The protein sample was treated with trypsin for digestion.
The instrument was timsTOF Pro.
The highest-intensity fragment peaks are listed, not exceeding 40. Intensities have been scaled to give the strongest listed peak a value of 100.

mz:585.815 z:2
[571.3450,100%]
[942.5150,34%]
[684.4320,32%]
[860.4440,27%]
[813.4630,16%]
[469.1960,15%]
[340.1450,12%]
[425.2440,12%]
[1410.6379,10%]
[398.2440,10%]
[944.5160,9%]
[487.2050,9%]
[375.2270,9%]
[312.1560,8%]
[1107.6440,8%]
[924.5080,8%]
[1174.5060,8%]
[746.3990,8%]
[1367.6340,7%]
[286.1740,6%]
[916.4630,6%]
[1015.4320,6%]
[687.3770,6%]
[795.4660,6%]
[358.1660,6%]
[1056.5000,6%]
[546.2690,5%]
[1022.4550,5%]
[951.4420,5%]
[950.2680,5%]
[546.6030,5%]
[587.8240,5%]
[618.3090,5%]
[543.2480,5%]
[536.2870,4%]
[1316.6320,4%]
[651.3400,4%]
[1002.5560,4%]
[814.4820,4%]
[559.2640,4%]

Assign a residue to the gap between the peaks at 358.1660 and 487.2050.
Between the peaks lies a gap of 129.0390, matching glutamate (E), for which the residue mass is 129.0426.

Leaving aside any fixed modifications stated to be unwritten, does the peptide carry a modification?
No, there is none to report.

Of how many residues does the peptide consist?
Its length is 10 residues.

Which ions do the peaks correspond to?
375.2270 y3 +DIK, 571.3450 y5 +PV, 286.1740 y5^2, 684.4320 y6 +I, 813.4630 y7 +E, 942.5150 y8 +E, 358.1660 b3 +EVE, 487.2050 b4 +E, 795.4660 y7-H2O, 924.5080 y8-H2O, 340.1450 b3-H2O, 469.1960 b4-H2O, 312.1560 int. PVD

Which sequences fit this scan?
  EVEEIPVDIK 0.99

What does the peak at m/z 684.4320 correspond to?
Assignment for m/z 684.4320: y6, i.e. the last 6 residues (IPVDIK), charge 1+.

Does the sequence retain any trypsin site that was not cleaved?
None were missed.

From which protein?
GldB (gldB, Q9WWY2), residues 26 to 35 (other genes whose proteins hold it: 1).

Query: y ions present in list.
y3, y5, y6, y7 and y8.